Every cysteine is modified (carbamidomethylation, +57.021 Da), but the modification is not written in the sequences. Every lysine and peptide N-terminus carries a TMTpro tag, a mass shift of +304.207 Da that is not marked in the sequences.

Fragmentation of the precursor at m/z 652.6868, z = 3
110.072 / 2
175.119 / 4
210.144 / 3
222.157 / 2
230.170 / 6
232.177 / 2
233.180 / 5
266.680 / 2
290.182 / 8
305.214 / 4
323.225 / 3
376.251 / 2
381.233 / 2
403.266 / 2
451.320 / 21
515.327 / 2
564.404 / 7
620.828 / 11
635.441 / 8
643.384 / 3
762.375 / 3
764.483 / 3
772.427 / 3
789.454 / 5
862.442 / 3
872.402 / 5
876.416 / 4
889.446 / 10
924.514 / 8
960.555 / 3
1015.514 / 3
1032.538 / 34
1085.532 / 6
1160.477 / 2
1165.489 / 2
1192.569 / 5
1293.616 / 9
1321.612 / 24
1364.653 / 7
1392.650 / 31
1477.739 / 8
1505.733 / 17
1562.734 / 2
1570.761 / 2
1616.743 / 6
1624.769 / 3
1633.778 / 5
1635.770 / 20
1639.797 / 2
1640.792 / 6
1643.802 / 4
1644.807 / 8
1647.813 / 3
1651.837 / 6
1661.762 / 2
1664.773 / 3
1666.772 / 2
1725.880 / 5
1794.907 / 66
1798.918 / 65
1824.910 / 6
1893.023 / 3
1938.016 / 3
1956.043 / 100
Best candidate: ARQEQDCEAIK - firm, 99%
Precursor error: -0.3 ppm
Explained intensity: 50%
Cleavages seen: 8 of 10
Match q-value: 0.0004
Species: Python bivittatus
Neutral mass: 1955.039 Da
Ion assignments: 451.320 = y1 +K, 564.404 = y2 +I, 635.441 = y3 +A, 764.483 = y4 +E, 924.514 = y5 +C, 376.251 = b1 +A, 266.680 = b2^2+ +R, 789.454 = b4 +QE, 1032.538 = b6 +QD, 1192.569 = b7 +C, 1321.612 = b8 +E, 1392.650 = b9 +A, 1505.733 = b10 +I, 515.327 = b2-17, 643.384 = b3-17, 772.427 = b4-17, 1015.514 = b6-17, 1293.616 = a8, 1364.653 = a9, 1477.739 = a10, 1956.043 = precursor, 305.214 = whole tag

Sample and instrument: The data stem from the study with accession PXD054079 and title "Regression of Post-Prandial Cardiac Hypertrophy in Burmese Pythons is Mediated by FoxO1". In terms of species, the sample is from Python bivittatus. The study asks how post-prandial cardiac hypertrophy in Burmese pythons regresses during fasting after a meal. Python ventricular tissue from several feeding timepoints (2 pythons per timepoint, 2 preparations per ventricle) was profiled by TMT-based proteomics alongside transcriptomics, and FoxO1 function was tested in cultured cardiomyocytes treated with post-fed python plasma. Sample details: material: heart ventricle tissue; mixed: pooled feeding timepoints (TMT multiplex). Protease for the digest: trypsin. Measured on Q Exactive HF-X. Multiply charged fragments may be listed at their singly charged m/z, since the data were charge-deconvoluted.